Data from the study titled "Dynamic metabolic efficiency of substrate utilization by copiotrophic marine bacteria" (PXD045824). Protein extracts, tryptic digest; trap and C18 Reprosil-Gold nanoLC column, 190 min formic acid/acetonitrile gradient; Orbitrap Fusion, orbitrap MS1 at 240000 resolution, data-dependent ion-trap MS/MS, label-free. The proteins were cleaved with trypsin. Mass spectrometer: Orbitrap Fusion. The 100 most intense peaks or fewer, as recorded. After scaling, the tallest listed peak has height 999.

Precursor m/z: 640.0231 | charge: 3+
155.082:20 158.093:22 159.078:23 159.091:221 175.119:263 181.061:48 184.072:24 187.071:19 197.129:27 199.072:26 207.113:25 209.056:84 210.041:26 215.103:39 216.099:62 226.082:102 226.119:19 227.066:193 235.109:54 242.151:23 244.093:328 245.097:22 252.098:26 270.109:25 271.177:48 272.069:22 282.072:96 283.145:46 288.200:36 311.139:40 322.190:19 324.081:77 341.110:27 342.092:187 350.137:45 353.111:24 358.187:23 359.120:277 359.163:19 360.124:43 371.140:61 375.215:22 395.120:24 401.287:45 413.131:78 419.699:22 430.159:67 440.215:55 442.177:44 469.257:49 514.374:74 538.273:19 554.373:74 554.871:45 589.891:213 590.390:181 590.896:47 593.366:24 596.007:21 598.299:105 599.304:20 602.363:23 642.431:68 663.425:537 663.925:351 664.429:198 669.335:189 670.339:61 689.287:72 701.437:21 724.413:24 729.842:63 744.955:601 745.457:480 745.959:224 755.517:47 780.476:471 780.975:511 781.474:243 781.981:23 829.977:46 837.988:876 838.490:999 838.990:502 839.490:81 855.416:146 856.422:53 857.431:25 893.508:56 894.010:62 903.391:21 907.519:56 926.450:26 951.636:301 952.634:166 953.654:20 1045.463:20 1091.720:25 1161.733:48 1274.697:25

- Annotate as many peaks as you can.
  838.490 y14^2 13C, 837.988 y14^2, 744.955 y12^2, 663.425 y11^2, 780.975 y13^2 13C, 838.990 y14^2 13C2, 745.457 y12^2 13C, 780.476 y13^2, 663.925 y11^2 13C, 244.093 b2, 951.636 y8, 359.120 b3, 175.119 y1, 781.474 y13^2 13C2, 745.959 y12^2 13C2, 589.891 y10^2, 664.429 y11^2 13C2, 227.066 b2-NH3, 342.092 b3-NH3, 590.390 y10^2 13C, 952.634 y8 13C, 226.082 b2-H2O, 839.490 y14^2 13C3, 413.131 b4-NH3, 514.374 y4, 554.373 y9^2, 642.431 y5, 430.159 b4, 894.010 y15-NH3^2 13C, 216.099 a2, 893.508 y15-NH3^2, 235.109 int AY, 271.177 y2-NH3, 590.896 y10^2 13C2, 755.517 y6, 283.145 int YF-CO, 401.287 y3, 554.871 y9^2 13C, 350.137 int DAY, 360.124 b3 13C, 311.139 int YF, 288.200 y2, 197.129 int PV, 341.110 b3-H2O, 207.113 int AY-CO, 159.078 int DA-CO, 781.981 y13^2 13C3, 242.151 int LQ, 158.093 y1-NH3, 375.215 int FAR, 245.097 b2 13C, 187.071 int DA

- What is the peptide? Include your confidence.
  DQDAYFARPVLQLILR 0.99

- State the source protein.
  Small ribosomal subunit protein uS9 (rspI, Q5LSS4, Ruegeria pomeroyi), residues 64 to 79.

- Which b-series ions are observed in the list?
  b2, b3 and b4.